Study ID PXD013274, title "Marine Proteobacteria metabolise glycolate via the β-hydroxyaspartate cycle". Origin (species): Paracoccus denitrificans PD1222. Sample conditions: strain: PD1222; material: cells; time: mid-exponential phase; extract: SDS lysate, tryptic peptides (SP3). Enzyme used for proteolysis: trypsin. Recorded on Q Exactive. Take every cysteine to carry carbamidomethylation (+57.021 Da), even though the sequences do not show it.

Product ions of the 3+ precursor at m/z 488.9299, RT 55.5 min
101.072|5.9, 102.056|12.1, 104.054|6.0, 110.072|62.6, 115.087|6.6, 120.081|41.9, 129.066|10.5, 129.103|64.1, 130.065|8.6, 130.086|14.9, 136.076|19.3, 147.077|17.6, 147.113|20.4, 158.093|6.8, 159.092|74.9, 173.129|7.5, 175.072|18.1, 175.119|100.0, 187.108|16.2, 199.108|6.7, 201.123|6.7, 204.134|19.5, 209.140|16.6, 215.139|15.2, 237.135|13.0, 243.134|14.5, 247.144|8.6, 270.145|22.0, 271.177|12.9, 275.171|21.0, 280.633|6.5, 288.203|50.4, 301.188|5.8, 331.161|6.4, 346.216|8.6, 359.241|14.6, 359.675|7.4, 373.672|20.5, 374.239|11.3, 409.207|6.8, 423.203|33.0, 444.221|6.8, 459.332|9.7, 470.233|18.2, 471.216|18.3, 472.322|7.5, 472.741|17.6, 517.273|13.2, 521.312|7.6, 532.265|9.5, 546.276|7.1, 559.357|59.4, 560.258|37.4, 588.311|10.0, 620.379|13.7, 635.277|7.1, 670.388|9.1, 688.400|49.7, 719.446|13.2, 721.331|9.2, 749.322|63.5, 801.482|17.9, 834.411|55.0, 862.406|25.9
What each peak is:
147.113: y1
204.134: y2
275.171: y3
374.239: y4
521.312: y5
620.379: y6
719.446: y7
237.135: b2
423.203: b4
560.258: b5
280.633: b5++
373.672: b6++
472.741: b8++
546.276: b9++
129.103: y1-H2O
130.086: y1-NH3
187.108: y2-NH3
209.140: a2
532.265: a5
346.216: int VVF
102.056: E immonium
110.072: H immonium
120.081: F immonium
159.092: W immonium
Top hit: HVGEHWVVFVAGK (confident, 99%)
Modified residues: none; Error: +0.3 ppm; Explained intensity: 42%; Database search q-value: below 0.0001; Species: Paracoccus denitrificans